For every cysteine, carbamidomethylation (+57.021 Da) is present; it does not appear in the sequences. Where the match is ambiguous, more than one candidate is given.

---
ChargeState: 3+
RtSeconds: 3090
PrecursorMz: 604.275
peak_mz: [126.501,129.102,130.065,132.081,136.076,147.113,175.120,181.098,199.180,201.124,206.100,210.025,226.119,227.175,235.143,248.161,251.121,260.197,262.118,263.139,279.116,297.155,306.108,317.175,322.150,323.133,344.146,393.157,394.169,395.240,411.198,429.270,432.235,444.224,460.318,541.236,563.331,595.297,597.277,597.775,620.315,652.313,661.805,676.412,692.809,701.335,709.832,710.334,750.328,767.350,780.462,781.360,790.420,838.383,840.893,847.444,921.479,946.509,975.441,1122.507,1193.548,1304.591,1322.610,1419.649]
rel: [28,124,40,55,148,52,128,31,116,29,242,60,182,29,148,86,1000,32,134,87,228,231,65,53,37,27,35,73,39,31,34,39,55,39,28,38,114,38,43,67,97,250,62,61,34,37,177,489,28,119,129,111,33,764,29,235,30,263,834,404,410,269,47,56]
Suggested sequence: MFNPQAFHGEGYWAR - 0.99
Modifications: none; Elemental formula: C84H111N23O21S; Monoisotopic mass: 1809.8046 Da; Explained intensity: 58%; Backbone bonds with an ion: 11 of 14; Protein's organism: Sordaria macrospora; Precursor neutral mass: 1809.803 Da; Stretches of unproven order: M1-F2, P4-Q5, W13-A14
Peaks accounted for: 136.076 is imm. Y, 175.120 is y1, 226.119 is PQ internal, 251.121 is a2, 262.118 is FN internal, 279.116 is b2, 297.155 is PQA internal, 393.157 is b3, 411.198 is NPQA internal, 432.235 is y3, 444.224 is PQAF internal, 595.297 is y4, 597.277 is y10++, 652.313 is y5, 709.832 is y12++, 781.360 is y6, 838.383 is y7, 975.441 is y8, 1122.507 is y9, 1193.548 is y10

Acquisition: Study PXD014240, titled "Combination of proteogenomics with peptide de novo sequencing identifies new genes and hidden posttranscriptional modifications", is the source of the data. Source organism: Sordaria macrospora. Conditions of this sample: strain: R19027 (wild type); genotype: wild type; genome: PRJNA391581; material: mycelium; time: 7 days; medium: BMM liquid medium; method: trypsin digestion, pH 8. The proteins had been digested by trypsin.